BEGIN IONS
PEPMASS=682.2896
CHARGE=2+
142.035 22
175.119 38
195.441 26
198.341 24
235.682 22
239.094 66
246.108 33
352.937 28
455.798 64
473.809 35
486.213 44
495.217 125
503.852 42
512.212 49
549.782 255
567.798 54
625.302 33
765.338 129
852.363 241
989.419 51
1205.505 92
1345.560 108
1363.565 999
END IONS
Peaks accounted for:
m/z 175.119: y_1
m/z 765.338: y_7
m/z 852.363: y_8
m/z 989.419: y_9
m/z 495.217: y_9++
m/z 1205.505: y_11
m/z 246.108: b_3
m/z 512.212: b_5
m/z 486.213: y_9-H2O++
m/z 1363.565: p
Matches:
- SASEHSSSAESER | 99%
Mods: none; Formula: C51H82N18O26; Calculated mass: 1362.5648 Da; Precursor mass error: -0.1 ppm; Explained intensity: 70%; Bond coverage: 6 of 12; Protein: Pre-mRNA-processing factor 40 homolog A (PRPF40A, O75400); Species: Homo sapiens; Observed mass: 1362.565 Da; Order not shown by the fragments: S1-A2, S7-E12

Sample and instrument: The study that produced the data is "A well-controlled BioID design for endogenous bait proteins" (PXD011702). The analysed material came from Homo sapiens. Conditions of this sample: strain: HCT116; material: cells; treatment: doxorubicin and biotin; dose: doxorubicin 1 µM; biotin 50 µM; time: 24 h; medium: McCoy's 5A with dialyzed FBS; extract: streptavidin enrichment of biotinylated proteins. Proteolytic enzyme: trypsin. Acquired on Q Exactive. These are deconvoluted peaks, so an ion of higher charge, the precursor included, can appear at its 1+ m/z.